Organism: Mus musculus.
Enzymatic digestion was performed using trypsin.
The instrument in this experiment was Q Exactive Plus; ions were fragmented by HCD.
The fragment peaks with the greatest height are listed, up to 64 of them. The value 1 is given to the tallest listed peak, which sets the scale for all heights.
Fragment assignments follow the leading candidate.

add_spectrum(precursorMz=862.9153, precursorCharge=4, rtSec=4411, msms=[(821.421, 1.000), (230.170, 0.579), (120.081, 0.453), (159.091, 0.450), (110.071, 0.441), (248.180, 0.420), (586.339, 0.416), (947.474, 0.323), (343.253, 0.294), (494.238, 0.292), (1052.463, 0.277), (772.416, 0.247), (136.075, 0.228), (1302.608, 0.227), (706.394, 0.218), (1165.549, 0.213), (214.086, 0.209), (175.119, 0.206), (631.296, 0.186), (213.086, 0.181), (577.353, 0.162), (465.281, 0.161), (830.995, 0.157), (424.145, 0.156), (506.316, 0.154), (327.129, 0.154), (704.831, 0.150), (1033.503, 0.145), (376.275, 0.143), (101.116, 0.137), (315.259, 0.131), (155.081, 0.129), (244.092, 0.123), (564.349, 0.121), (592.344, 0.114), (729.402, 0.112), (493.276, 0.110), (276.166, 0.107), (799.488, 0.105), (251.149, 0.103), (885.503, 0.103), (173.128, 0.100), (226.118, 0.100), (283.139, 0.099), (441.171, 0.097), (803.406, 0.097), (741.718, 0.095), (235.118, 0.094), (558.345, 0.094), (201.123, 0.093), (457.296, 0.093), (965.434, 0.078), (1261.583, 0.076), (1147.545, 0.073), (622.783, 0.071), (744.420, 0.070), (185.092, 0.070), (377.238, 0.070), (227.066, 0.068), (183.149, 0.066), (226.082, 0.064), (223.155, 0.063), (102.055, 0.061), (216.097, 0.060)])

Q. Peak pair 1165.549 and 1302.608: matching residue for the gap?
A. The residue mass of histidine (H) is 137.059, which matches the gap of 137.059.

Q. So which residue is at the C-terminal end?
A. That is arginine (R).

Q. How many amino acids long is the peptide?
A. Residues: 30.

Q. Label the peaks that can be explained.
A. y1 +R = 175.12 | y2 +T = 276.17 | y4 +MS = 494.24 | y9 = 965.43 | y10 +S = 1052.46 | y11 +L = 1165.55 | y12 +H = 1302.61 | y19++ = 947.47 | b1 +(tmt)-I = 343.25 | b2 +Y = 506.32 | b3 +A = 577.35 | b4 +E = 706.39 | b5 +D = 821.42 | b7 +PD = 1033.50 | b8 +N = 1147.55 | b9 +N = 1261.58 | b5-H2O = 803.41 | a1 = 315.26 | internal PG = 155.08 | internal LS-CO = 173.13 | internal PS = 185.09 | internal LS = 201.12 | internal DP = 213.09 | internal HL-CO = 223.16 | internal PGA = 226.12 | internal HL = 251.15 | internal PGAG = 283.14 | internal PDN = 327.13 | internal PDNN = 441.17 | internal PGAGPL = 493.28 | Imm-E = 102.06 | Imm-H = 110.07 | Imm-F = 120.08 | Imm-Y = 136.08 | tag ion = 230.17

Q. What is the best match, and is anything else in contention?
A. (tmt)-IYAEDPDNNFM(ox)PGAGPLVHLSTPSADMSTR [near certain]

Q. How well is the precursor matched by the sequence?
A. The theoretical value, m/z 862.9142, yields a relative error of +1.2 ppm.

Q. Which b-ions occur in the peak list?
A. b1, b2, b3, b4, b5, b7, b8 and b9.

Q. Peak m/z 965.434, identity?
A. Assignment for m/z 965.434: y9, i.e. the last 9 residues (TPSADMSTR), charge 1+.

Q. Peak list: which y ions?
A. y1, y2, y4, y9, y10, y11, y12 and y19.